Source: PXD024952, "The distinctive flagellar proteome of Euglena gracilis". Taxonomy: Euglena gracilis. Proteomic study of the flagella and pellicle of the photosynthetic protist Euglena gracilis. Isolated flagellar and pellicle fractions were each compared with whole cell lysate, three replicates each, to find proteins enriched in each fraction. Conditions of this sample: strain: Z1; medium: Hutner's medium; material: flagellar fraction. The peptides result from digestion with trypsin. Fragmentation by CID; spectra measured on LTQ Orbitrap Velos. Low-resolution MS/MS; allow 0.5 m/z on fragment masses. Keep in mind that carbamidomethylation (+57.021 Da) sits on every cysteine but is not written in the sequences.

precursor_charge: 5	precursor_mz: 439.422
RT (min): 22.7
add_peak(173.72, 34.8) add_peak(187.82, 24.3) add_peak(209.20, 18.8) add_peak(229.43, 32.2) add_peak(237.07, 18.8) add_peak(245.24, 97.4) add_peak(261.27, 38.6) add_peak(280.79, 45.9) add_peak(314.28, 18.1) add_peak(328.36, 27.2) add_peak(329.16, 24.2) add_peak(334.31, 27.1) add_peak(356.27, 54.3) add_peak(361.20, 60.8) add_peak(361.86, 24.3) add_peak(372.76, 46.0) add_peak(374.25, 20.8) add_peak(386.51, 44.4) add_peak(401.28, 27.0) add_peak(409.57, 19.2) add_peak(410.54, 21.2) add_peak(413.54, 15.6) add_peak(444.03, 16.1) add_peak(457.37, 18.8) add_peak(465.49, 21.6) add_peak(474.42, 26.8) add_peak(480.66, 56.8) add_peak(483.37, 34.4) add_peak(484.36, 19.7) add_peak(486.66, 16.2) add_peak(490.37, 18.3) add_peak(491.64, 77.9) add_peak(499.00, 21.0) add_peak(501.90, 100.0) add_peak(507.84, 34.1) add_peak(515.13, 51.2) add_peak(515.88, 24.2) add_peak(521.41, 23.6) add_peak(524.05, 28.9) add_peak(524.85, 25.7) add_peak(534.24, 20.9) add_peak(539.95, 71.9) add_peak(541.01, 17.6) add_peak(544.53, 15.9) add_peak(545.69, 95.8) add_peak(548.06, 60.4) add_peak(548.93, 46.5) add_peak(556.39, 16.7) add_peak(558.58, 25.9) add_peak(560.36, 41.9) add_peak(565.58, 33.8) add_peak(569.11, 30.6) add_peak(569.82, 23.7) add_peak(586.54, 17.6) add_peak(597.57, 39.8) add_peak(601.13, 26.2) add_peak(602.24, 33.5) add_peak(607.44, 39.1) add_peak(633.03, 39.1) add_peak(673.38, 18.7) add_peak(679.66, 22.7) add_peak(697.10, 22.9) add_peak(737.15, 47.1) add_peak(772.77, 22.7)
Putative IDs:
1. HVHDAIQKADLEDAEAM(ox)KR, 0.99
Modifications: oxidation on M17
Monoisotopic mass: 2192.0644 Da
Bonds covered: 13 of 18
Neutral mass: 2192.074 Da
Matched peaks: b3++ = 187.82, a2 = 209.20, b2 = 237.07, b4++ = 245.24, b5++ = 280.79, b10+++ = 372.76, b3 = 374.25, b7++ = 401.28, b8++ = 465.49, y13+++ = 507.84, y4 = 521.41, y9++ = 539.95, b10++ or b15+++ = 558.58, b5 = 560.36, y15+++ = 569.11, y10++ = 597.57, y16+++ = 607.44, y11++ = 633.03, b6 = 673.38, b12++ = 679.66, y12++ = 697.10, b13++ = 737.15, b14++ = 772.77